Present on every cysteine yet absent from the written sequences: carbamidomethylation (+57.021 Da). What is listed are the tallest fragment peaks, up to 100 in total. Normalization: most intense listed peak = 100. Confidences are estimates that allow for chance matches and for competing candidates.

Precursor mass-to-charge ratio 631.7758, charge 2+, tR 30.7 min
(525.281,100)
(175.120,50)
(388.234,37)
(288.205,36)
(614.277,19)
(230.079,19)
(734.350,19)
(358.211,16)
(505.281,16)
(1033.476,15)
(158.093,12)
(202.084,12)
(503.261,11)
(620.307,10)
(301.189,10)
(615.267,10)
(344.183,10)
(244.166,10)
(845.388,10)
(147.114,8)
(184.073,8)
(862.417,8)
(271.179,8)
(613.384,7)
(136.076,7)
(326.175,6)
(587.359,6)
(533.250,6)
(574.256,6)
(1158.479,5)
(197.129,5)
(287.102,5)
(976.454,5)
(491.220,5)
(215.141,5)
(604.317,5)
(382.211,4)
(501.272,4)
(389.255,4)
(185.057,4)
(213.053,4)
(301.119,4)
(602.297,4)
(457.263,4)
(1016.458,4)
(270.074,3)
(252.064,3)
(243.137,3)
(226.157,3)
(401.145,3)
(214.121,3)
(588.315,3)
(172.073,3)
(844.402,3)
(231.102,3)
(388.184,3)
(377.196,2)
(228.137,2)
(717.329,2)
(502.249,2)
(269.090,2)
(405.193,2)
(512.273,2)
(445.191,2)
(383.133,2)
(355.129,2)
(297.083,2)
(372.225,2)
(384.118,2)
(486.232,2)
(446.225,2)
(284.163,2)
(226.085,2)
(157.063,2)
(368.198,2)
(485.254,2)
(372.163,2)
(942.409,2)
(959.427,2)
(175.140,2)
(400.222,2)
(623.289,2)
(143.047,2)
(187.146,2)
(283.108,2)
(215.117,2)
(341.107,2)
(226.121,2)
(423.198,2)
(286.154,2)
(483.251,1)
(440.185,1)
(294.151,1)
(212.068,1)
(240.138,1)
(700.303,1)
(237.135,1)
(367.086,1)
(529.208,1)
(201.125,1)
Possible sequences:
  NDGNQNDFGGPK: confident, 99%
Molecular formula: C51H75N17O21; Theoretical neutral mass: 1261.5323 Da; Bonds covered: 10 of 11; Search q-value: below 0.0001; Measured neutral mass: 1261.537 Da; Order not fixed by the main ion series: N1-D2
What each peak is: 230.079: b2, 734.350: y7, 358.211: y4, 505.281: y5, 1033.476: y10, 202.084: a2, 620.307: y6, 301.189: y3, 244.166: y2, 845.388: y8-NH3, 147.114: y1, 862.417: y8, 287.102: b3, 976.454: y9, 213.053: b2-NH3, 602.297: y6-H2O, 1016.458: y10-NH3, 270.074: b3-NH3, 226.157: y2-H2O, 401.145: b4, 844.402: y8-H2O, 717.329: y7-NH3, 269.090: b3-H2O, 383.133: b4-H2O, 384.118: b4-NH3, 284.163: y3-NH3, 959.427: y9-NH3, 423.198: y8-NH3^2, 212.068: b2-H2O, 529.208: b5

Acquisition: Origin (species): Bombyx mori. Cryo-milled whole animals lysed in LDS/DTT, short NuPAGE gel run, in-gel trypsin digestion, C18 StageTips; 50 cm C18 nanoLC, Orbitrap Exploris 480, positive mode, top-20 DDA; MaxQuant LFQ. Digestion enzyme: trypsin. Recorded with HCD fragmentation (instrument: Orbitrap Exploris 480).